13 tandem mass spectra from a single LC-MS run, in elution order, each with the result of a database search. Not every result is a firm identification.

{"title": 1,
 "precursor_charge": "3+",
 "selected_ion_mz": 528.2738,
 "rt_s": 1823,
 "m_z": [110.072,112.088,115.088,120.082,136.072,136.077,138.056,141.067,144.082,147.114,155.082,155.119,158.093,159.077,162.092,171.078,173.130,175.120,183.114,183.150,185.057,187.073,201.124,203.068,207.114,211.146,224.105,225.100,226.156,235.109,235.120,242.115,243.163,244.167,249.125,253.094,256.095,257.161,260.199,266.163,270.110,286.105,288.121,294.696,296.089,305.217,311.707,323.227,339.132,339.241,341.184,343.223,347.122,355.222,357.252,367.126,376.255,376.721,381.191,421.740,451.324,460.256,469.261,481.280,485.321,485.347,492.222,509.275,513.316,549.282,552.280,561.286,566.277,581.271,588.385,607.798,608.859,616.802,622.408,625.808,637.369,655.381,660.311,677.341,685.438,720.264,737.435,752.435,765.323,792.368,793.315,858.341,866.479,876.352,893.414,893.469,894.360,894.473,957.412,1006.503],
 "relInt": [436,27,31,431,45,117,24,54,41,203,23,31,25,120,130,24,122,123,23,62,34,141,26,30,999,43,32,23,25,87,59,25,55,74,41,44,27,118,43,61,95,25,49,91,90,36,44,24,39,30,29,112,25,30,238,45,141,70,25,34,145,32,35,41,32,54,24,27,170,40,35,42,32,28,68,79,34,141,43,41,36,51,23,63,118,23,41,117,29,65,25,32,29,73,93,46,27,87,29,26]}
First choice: none found

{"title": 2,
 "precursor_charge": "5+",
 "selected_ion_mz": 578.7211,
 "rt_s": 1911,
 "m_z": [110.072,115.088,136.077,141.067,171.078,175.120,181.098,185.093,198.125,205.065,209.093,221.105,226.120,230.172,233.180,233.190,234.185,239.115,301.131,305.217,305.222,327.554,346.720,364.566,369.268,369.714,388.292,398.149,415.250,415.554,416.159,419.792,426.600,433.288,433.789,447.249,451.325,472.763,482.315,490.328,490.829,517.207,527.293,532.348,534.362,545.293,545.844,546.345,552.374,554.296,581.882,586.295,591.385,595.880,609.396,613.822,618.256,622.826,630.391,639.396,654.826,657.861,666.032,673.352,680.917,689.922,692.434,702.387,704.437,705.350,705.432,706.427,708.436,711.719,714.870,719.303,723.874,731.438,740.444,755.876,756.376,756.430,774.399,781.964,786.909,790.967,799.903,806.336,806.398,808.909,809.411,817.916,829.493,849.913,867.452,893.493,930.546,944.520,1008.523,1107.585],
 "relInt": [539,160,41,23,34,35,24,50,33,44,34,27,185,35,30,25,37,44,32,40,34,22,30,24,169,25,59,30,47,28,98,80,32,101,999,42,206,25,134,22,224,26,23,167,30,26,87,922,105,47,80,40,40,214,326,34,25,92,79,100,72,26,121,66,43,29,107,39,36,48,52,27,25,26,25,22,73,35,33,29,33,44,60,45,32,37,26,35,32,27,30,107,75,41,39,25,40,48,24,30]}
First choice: [TMTpro]-K[TMTpro]EPQVSTTTHYN[Deamidated]HM[Oxidation]GTK[TMTpro] selected as M+1, 90%
Explained peaks:
imm H: 110.072
imm Y: 136.077
int PQ-28: 198.125
int M[Oxidation]G: 205.065
int TH-18: 221.105
int PQ: 226.120
int TH: 239.115
int HY: 301.131
tag ion: 305.217
b1^2: 369.268
y4-18^2: 369.714
y5-64^2: 415.250
int HYN[Deamidated]: 416.159
b2^2: 433.789
y5^2: 447.249
y1: 451.325
b3^2: 482.315
int THYN[Deamidated]: 517.207
y2-18: 534.362
b4^2: 546.345
y2: 552.374
y7-64^2: 554.296
y7^2: 586.295
y3-18: 591.385
b5^2: 595.880
y3: 609.396
y8-64^2: 622.826
b6-18^2: 630.391
b6^2: 639.396
y8^2: 654.826
b12^3: 666.032
y9-64^2: 673.352
b7-18^2: 680.917
b7^2: 689.922
y4-64: 692.434
y9^2: 705.350
b13^3: 711.719
y10-64^2: 723.874
b8-18^2: 731.438
b8^2: 740.444
y10^2: 755.876
y10^2 iso1: 756.376
y4: 756.430
y11-64^2: 774.399
b9-18^2: 781.964
b9^2: 790.967
y11^2: 806.398
y12-64^2: 817.916
y5-64: 829.493
y12^2: 849.913
y5: 893.493
y6-64: 944.520
y6: 1008.523
y7-64: 1107.585

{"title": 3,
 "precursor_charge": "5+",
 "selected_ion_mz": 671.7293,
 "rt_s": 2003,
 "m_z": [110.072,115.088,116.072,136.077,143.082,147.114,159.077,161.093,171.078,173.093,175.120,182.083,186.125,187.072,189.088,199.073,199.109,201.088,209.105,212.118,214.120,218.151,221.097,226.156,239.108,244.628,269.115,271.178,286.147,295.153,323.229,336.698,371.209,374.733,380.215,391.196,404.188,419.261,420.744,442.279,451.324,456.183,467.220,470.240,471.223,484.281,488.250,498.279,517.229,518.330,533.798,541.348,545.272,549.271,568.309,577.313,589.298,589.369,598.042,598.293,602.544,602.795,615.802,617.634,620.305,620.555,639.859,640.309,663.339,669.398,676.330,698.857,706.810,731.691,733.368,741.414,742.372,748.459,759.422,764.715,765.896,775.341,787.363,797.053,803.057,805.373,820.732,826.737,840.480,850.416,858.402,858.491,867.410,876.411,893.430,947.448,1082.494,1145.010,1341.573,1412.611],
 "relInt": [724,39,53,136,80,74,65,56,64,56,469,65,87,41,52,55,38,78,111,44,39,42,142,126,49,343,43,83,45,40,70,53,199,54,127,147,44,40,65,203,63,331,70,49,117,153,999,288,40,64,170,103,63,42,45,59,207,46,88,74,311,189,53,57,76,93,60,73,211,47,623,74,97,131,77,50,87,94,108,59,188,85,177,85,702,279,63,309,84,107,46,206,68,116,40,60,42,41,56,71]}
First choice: [TMTpro]-HVMSVHASGDASHTARDEVDAAESTPTDR selected as M+1, 99%
Explained peaks:
imm H: 110.072
int AA-28: 115.088
int AA: 143.082
int AS: 159.077
int ST-28: 161.093
int ST-18: 171.078
int TA: 173.093
y1: 175.120
int DA: 187.072
int ST: 189.088
int TP: 199.109
int AE: 201.088
int HA: 209.105
y4^2: 244.628
b2^2: 271.178
y5-18^2: 286.147
y5^2: 295.153
b3^2: 336.698
b4-18^2: 371.209
b4^2: 380.215
y3: 391.196
b5-18^2: 420.744
b1: 442.279
y4-18: 470.240
y4-17: 471.223
y4: 488.250
b6^2: 498.279
b7^2: 533.798
b2: 541.348
b8-18^2: 568.309
b8^2: 577.313
y5: 589.298
b10^2: 663.339
y6: 676.330
b11^2: 698.857
b18^3: 731.691
b12-18^2: 733.368
b4-18: 741.414
b12^2: 742.372
b4: 759.422
b19^3: 764.715
y7-18: 787.363
b20^3: 803.057
y7: 805.373
b21^3: 826.737
b5-18: 840.480
b22^3: 850.416
y8-18: 858.402
b5: 858.491
y16^2: 867.410
y8: 876.411
b23^3: 893.430
y9: 947.448

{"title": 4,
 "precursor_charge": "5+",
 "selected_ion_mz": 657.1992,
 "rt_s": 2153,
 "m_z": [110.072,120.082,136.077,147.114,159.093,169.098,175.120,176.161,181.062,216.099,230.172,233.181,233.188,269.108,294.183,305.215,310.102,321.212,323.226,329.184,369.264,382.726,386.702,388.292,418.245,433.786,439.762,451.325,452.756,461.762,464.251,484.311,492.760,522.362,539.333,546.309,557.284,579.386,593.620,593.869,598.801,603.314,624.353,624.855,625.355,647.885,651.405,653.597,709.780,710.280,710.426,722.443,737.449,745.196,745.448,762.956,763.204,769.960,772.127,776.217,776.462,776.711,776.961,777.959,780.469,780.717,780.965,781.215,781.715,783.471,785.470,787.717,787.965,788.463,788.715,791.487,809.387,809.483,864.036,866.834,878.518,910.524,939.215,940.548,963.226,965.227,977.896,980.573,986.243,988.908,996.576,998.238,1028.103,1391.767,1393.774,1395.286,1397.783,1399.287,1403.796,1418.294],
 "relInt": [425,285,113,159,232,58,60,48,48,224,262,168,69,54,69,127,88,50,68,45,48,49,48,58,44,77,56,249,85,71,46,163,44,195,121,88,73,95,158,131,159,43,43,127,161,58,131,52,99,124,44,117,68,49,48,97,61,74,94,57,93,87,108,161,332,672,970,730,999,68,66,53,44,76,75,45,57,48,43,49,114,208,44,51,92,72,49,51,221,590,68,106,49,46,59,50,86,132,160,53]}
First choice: [TMTpro]-K[TMTpro]ETPTEK[TMTpro]PK[TMTpro]DSTAEAK[TMTpro] selected as M+1, 90%
Explained peaks:
tag ion: 305.215
b1^2: 369.264
b2^2: 433.786
y1: 451.325
b3^2: 484.311
y2: 522.362
b6^2: 647.885
y3: 651.405
prec-17^5: 653.597
y4: 722.443
y13^3: 772.127
y9^2: 777.959
b7^2: 864.036
y6: 910.524

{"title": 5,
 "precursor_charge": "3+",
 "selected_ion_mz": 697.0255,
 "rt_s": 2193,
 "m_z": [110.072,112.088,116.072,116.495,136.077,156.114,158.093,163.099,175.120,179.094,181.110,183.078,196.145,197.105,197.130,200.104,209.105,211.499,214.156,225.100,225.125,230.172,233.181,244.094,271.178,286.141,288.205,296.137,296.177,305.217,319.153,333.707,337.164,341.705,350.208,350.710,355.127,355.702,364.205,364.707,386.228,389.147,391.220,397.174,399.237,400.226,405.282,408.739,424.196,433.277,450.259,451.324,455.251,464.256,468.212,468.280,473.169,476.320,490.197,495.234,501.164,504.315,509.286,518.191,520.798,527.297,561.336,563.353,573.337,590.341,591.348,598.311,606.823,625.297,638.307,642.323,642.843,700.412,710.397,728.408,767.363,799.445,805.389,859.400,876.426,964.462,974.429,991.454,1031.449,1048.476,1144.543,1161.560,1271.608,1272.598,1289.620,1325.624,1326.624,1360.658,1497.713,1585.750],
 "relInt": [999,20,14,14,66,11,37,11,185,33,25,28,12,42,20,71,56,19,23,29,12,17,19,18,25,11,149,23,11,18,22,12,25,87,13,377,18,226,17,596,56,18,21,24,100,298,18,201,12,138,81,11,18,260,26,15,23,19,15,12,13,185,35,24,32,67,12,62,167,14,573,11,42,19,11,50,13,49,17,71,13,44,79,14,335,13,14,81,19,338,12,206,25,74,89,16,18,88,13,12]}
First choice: [TMTpro]-QASHAQLGDAYDQ[Ammonia-loss]EIR, 40%
Explained peaks:
imm H: 110.072
imm R-17: 112.088
imm Y: 136.077
y1-17: 158.093
y1: 175.120
int HA-28: 181.110
int SH-28: 197.105
int AQ: 200.104
int HA: 209.105
int SH: 225.100
int GDA: 244.094
y2-17: 271.178
int LGD: 286.141
y2: 288.205
int ASH: 296.137
tag ion: 305.217
int HAQ: 337.164
b4-18^2: 355.702
b4^2: 364.707
b5-18^2: 391.220
y3-18: 399.237
b5^2: 400.226
a1: 405.282
int SHAQ: 424.196
b1: 433.277
b6-18^2: 455.251
b6^2: 464.256
a2: 476.320
b2: 504.315
b7^2: 520.798
a3: 563.353
b3-18: 573.337
b3: 591.348
b9-17^2: 598.311
b9^2: 606.823
y5-18: 625.297
a4: 700.412
b4-18: 710.397
b4: 728.408
b5: 799.445
y7-18: 859.400
y8-18: 974.429
y9-18: 1031.449
y10-18: 1144.543
y11-18: 1272.598
y14: 1585.750

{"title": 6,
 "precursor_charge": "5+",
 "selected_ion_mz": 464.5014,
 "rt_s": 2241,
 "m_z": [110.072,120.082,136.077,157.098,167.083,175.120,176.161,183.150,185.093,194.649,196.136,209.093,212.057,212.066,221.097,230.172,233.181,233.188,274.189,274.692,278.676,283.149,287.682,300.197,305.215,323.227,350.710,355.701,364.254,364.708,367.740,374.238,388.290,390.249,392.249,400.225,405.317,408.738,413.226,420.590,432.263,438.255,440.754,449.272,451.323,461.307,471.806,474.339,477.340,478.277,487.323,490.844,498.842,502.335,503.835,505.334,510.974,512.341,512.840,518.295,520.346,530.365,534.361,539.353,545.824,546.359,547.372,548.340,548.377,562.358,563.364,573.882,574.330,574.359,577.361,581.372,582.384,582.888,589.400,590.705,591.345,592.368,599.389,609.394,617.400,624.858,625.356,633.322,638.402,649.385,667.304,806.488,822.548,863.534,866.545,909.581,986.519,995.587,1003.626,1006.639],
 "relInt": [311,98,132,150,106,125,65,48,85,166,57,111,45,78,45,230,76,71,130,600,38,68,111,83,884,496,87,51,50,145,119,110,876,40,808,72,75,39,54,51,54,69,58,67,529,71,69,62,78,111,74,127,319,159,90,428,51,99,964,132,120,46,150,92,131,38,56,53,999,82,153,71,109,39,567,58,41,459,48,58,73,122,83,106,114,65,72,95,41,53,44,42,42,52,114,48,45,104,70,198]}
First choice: [TMTpro]-SLSK[TMTpro]EPSK[TMTpro]PK[TMTpro] selected as M+1, 99%
Explained peaks:
int PS-28: 157.098
int PS-18: 167.083
int PS: 185.093
y2^2: 274.692
tag ion: 305.215
a1: 364.254
b1: 392.249
y1: 451.323
a2: 477.340
b2-18: 487.323
y3^2: 490.844
int SK[TMTpro]-18: 502.335
b4-18^2: 503.835
b2: 505.334
b4^2: 512.840
int SK[TMTpro]: 520.346
y2-18: 530.365
y4^2: 534.361
y2: 548.377
int K[TMTpro]E: 562.358
int K[TMTpro]E iso1: 563.364
y5-18^2: 573.882
b3-18: 574.359
b5^2: 577.361
y5^2: 582.888
b8^3: 590.705
b3: 592.368
int PSK[TMTpro]-18: 599.389
int PSK[TMTpro]: 617.400
y6-18^2: 638.402
int SK[TMTpro]E: 649.385

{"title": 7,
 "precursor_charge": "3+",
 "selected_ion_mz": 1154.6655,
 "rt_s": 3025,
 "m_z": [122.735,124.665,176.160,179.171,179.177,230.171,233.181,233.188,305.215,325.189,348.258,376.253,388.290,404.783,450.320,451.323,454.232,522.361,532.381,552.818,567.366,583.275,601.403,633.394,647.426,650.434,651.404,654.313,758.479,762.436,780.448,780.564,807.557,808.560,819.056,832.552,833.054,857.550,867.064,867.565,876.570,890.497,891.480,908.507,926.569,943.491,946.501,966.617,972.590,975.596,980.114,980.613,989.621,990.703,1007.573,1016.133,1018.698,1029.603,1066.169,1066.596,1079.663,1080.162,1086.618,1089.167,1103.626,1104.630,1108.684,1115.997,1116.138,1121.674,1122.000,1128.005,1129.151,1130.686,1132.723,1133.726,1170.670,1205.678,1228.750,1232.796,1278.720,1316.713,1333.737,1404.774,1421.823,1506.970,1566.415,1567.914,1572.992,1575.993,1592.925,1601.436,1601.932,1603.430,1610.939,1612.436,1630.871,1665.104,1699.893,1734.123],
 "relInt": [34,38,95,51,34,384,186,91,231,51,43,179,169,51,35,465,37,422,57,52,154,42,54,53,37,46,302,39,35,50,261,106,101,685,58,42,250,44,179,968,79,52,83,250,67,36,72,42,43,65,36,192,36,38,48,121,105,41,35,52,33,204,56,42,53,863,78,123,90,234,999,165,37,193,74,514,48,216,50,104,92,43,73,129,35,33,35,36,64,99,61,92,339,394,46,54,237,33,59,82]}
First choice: [TMTpro]-AK[TMTpro]PLDVK[TMTpro]S[Phospho]PEAQTPVQEEAK[TMTpro], 99%
Explained peaks:
tag ion: 305.215
int PVQ: 325.189
a1: 348.258
b1: 376.253
b2^2: 404.783
y1: 451.323
int PVQE: 454.232
y2: 522.361
int VK[TMTpro]: 532.381
y7^2: 552.818
b5^2: 567.366
int PVQEE: 583.275
y3-18: 633.394
y3: 651.404
int PVQEEA: 654.313
int K[TMTpro]PLD: 758.479
y4-18: 762.436
y4: 780.448
a2: 780.564
b2: 808.560
b7^2: 833.054
int PLDVK[TMTpro]: 857.550
b8-98^2: 867.565
y5-18: 890.497
y5-17: 891.480
y5: 908.507
b10-98^2: 980.613
a4: 990.703
y6: 1007.573
b11-98^2: 1016.133
b4: 1018.698
b10^2: 1029.603
y14-98^2: 1066.596
b12-98^2: 1080.162
y7-18: 1086.618
y7: 1104.630
y15-98^2: 1116.138
prec-98^3: 1122.000
b12^2: 1129.151
b13-98^2: 1130.686
b5: 1133.726
b13-18^2: 1170.670
y8: 1205.678
b15-98^2: 1228.750
b6: 1232.796
y18-98^2: 1278.720
y9-17: 1316.713
y9: 1333.737
y10: 1404.774
b18-98^2: 1421.823
y12: 1630.871
b7: 1665.104
y13-98: 1699.893
b8-98: 1734.123

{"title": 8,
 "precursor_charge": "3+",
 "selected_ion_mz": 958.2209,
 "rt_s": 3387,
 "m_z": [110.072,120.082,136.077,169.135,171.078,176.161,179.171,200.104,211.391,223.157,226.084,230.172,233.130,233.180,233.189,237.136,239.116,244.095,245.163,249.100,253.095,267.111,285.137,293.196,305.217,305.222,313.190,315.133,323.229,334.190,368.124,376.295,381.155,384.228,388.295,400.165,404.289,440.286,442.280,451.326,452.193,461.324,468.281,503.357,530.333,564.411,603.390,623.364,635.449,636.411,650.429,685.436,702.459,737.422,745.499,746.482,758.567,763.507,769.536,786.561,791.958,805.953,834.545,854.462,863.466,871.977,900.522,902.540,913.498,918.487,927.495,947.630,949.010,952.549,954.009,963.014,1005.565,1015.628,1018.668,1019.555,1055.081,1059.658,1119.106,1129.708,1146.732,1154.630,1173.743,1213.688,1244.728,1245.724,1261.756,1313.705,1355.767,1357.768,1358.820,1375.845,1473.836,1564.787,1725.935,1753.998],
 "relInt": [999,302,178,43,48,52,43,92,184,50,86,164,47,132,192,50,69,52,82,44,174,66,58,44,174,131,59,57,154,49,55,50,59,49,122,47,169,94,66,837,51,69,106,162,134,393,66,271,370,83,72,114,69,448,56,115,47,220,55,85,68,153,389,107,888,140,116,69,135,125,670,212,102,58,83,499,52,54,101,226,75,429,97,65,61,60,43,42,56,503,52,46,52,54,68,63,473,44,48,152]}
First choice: [TMTpro]-RIVITGDADIDHDQALAQAIK[TMTpro] selected as M+1, 99%
Explained peaks:
imm H: 110.072
int QA: 200.104
int DQ: 244.095
int DH: 253.095
tag ion: 305.217
int QAL: 313.190
int DQA: 315.133
int DHD: 368.124
int HDQ: 381.155
int QALA: 384.228
y1: 451.326
int HDQA: 452.193
b1: 461.324
b7^2: 530.333
y2: 564.411
b9^2: 623.364
y3: 635.449
b11^2: 737.422
y4-18: 745.499
y4-17: 746.482
a4: 758.567
y4: 763.507
b4-17: 769.536
b4: 786.561
b12^2: 805.953
y5: 834.545
b13-18^2: 854.462
b13^2: 863.466
b14-18^2: 918.487
b14^2: 927.495
y6: 947.630
b15-18^2: 954.009
b15^2: 963.014
y7: 1018.668
b16^2: 1019.555
b17^2: 1055.081
b7: 1059.658
b18^2: 1119.106
y8-17: 1129.708
y8: 1146.732
b19^2: 1154.630
y9-17: 1244.728
b9: 1245.724
y9: 1261.756
b10: 1358.820
b11: 1473.836
b13: 1725.935

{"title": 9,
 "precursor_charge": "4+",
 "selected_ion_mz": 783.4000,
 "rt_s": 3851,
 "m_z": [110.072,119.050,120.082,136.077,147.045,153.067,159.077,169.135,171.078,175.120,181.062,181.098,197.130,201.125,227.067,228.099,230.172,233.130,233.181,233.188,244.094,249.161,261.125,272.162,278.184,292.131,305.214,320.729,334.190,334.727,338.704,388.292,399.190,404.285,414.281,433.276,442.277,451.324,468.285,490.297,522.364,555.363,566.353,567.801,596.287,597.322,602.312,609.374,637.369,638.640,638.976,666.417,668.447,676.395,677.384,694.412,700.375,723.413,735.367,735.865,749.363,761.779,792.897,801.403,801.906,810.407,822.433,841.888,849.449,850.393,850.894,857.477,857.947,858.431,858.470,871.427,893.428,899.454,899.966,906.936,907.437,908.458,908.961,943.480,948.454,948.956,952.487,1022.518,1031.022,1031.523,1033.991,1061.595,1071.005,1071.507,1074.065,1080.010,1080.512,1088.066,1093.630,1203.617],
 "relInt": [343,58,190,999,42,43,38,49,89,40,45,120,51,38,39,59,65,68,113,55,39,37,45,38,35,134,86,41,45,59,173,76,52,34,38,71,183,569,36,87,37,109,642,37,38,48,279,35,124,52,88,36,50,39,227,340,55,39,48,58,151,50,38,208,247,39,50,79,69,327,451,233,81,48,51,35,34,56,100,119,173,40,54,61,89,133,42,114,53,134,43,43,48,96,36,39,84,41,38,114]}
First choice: [TMTpro]-HDEEDYVEMK[TMTpro]EQMYQDK[TMTpro] selected as M+1, 90%
Explained peaks:
imm H: 110.072
imm Y: 136.077
y3-18^2: 338.704
a1: 414.281
b1: 442.277
y1: 451.324
y2: 566.353
y3-18: 676.395
y3-17: 677.384
y3: 694.412
y4: 857.477
y15^3: 858.431

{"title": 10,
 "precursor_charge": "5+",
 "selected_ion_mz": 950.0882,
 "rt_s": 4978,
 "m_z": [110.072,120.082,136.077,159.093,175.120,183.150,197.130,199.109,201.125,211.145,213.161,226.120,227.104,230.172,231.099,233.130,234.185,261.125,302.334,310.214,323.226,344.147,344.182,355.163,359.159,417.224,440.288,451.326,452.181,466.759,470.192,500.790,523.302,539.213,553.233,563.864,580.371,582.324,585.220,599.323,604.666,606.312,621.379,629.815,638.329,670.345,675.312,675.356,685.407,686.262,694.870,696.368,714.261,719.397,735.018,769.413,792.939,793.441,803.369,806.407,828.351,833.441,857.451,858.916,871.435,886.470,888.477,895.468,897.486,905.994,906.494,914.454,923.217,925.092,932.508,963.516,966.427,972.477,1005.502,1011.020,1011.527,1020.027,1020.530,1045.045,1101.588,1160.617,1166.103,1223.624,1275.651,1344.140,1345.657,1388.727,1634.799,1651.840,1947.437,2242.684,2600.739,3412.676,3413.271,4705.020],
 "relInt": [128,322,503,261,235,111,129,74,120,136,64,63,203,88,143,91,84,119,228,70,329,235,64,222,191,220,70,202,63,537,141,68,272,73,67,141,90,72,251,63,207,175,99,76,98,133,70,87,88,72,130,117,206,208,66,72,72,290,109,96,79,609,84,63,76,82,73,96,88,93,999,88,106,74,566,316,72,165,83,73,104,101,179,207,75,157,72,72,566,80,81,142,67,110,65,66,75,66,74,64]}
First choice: [TMTpro]-DGELNVLDDILTEVPEQDDELYNPESEQDK[TMTpro]NEK[TMTpro] selected as M+1, 80% / [TMTpro]-DGELNVLDDILTEVPEQ[Deamidated]DDELYNPESEQDK[TMTpro]NEK[TMTpro], 15%
Deamidation and a 13C precursor both add about 1 Da.
Explained peaks (top candidate):
imm Y: 136.077
int LDD: 344.147
int LTE: 344.182
int PEQ: 355.163
int LNVL: 440.288
y1: 451.326
int PEQD: 470.192
y4^2: 563.864
y2: 580.371
int PEQDD: 585.220
y10^3: 604.666
b3: 606.312
y5^2: 621.379
y6^2: 685.407
int PEQDDE: 714.261
b4: 719.397
y8^2: 793.441
b5: 833.441
y10-18^2: 897.486
y10^2: 906.494
b6: 932.508
y11^2: 963.516
y19^3: 972.477
y20^3: 1005.502
y12^2: 1045.045
y13^2: 1101.588
b8: 1160.617
y14^2: 1166.103
y15^2: 1223.624
b9: 1275.651
b10: 1388.727

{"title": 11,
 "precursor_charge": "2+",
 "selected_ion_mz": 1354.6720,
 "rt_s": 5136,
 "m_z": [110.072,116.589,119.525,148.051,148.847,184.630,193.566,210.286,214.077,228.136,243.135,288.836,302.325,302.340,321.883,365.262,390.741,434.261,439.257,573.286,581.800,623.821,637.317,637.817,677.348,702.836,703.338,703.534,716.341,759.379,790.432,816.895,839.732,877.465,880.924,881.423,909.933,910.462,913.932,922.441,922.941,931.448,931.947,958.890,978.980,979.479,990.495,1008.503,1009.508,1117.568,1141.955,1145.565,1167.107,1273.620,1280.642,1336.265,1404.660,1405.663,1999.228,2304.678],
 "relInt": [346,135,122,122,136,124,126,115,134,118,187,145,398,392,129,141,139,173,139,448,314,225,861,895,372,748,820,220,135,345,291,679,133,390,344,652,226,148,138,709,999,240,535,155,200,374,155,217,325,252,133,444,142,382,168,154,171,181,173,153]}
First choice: [TMTpro]-EENLSMHQMLDQTLLELNNM selected as M+1, 85% / [TMTpro]-EENLSMHQMLDQTLLELNN[Deamidated]M, 10%
Deamidation and a 13C precursor both add about 1 Da.
Explained peaks (top candidate):
imm H: 110.072
b1: 434.261
b3: 677.348
b10^2: 759.379
b4: 790.432
b11^2: 816.895
b5: 877.465
b12^2: 880.924
b12^2 iso1: 881.423
b13-18^2: 922.441
b13-17^2: 922.941
b13^2: 931.448
b13^2 iso1: 931.947
b14-18^2: 978.980
b14-17^2: 979.479
b6-18: 990.495
b6: 1008.503
b6 iso1: 1009.508
a7: 1117.568
b7: 1145.565
b8: 1273.620
b9: 1404.660
b9 iso1: 1405.663

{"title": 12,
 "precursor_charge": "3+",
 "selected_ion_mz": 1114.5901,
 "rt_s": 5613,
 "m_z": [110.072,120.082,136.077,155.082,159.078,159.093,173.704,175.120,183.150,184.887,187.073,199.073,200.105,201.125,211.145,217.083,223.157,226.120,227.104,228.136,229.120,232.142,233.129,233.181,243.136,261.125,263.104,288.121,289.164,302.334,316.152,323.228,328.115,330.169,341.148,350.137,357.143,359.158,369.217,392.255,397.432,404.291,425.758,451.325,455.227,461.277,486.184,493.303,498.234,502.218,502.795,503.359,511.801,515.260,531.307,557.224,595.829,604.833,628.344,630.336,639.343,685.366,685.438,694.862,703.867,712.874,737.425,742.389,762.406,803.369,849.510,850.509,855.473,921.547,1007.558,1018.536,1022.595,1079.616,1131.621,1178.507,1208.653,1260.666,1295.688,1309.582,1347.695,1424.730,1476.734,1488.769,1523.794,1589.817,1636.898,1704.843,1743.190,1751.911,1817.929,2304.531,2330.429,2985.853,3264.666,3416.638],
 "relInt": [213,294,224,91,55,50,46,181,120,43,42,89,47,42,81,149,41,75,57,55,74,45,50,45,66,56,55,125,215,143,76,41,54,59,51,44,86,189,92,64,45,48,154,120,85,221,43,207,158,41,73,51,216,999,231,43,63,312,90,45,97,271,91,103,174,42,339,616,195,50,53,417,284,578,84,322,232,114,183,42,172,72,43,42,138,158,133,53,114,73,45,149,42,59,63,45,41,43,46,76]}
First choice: [TMTpro]-STPFLATGESEVLDLESELYLGGLPEGGR selected as M+1, 99%
Explained peaks:
imm F: 120.082
imm Y: 136.077
int TG: 159.078
y1: 175.120
int LP-28: 183.150
int GE: 187.073
int ES-18: 199.073
int EV-28: 201.125
int LP: 211.145
int ES: 217.083
int PE: 227.104
int LGG: 228.136
int EV: 229.120
y2: 232.142
int LE: 243.136
int TGE: 288.121
y3: 289.164
int SEV: 316.152
int LES: 330.169
int PEGG: 341.148
int ATGE: 359.158
y5-17: 498.234
y5: 515.260
y6: 628.344
y7: 685.366
b4: 737.425
y8: 742.389
b5: 850.509
y9: 855.473
b6: 921.547
y10: 1018.536
b7: 1022.595
b8: 1079.616
y11: 1131.621
b9: 1208.653
y12: 1260.666
b10: 1295.688
y13: 1347.695
b11: 1424.730
y14: 1476.734
b12: 1523.794
y15: 1589.817
b13: 1636.898
y16: 1704.843
b14: 1751.911
y17: 1817.929

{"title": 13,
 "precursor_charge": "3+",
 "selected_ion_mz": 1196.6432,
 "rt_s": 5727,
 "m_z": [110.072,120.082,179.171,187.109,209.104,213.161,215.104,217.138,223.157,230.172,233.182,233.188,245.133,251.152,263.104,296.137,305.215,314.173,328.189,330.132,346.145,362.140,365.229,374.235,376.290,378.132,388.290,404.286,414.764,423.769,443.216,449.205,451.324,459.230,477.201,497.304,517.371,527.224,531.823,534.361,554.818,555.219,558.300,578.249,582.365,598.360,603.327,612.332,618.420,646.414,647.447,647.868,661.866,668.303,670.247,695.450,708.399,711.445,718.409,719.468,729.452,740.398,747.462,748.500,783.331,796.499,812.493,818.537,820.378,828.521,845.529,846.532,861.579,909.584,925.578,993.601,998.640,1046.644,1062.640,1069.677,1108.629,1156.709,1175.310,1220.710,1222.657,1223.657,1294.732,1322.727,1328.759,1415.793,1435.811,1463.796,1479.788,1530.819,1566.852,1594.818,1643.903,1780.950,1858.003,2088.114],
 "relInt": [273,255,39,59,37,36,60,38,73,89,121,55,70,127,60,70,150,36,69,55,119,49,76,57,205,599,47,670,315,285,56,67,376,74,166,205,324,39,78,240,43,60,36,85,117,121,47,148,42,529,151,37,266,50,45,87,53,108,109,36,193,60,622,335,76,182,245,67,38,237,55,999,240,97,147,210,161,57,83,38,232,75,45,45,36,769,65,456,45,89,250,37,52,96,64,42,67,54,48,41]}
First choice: [TMTpro]-VLETVFDDVIMVDVLDSGDSAHLTLM[Oxidation]K[TMTpro] selected as M+1, 98%
Explained peaks:
imm H: 110.072
imm F: 120.082
int DV-28: 187.109
int AH: 209.104
int VI: 213.161
int DV: 215.104
int IM-28: 217.138
int HL-28: 223.157
int IM: 245.133
int HL: 251.152
int FD: 263.104
int SAH: 296.137
tag ion: 305.215
int VDV: 314.173
int DVI: 328.189
int DDV: 330.132
int MVD: 346.145
a1: 376.290
int FDD: 378.132
b1: 404.286
int DDVI: 443.216
y1: 451.324
int DVIM: 459.230
int VFDD: 477.201
b2: 517.371
y6^2: 531.823
y2-64: 534.361
y2: 598.360
a3: 618.420
b3: 646.414
y3-64: 647.447
y11-64^2: 708.399
y3: 711.445
a4: 719.468
b4-18: 729.452
y11^2: 740.398
b4: 747.462
y4: 812.493
a5: 818.537
b5-18: 828.521
b5: 846.532
y5-64: 861.579
y5: 925.578
b6: 993.601
y6-64: 998.640
y6: 1062.640
y7-64: 1069.677
b7: 1108.629
y8-64: 1156.709
y8: 1220.710
b8: 1223.657
a9: 1294.732
b9: 1322.727
y10-64: 1328.759
y11-64: 1415.793
b10: 1435.811
y11: 1479.788
y12-64: 1530.819
b11: 1566.852
y12: 1594.818
y13-64: 1643.903
b13: 1780.950
y15-64: 1858.003
y17-64: 2088.114

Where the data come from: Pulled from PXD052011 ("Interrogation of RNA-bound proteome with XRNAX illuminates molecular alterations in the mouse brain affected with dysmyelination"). Sample species: Mus musculus. The study used XRNAX RNA-protein interactome capture after UV crosslinking of mouse brain homogenates to profile RNA-bound proteins in dysmyelinated (shiverer) brain compared with wild type, alongside whole brain proteomics. Homogenization by cryo-pulverization or Dounce homogenization was also compared. Samples were TMT-multiplexed, so each run holds several conditions. The protein sample was treated with trypsin for digestion. Acquisition: HCD on Q Exactive HF-X.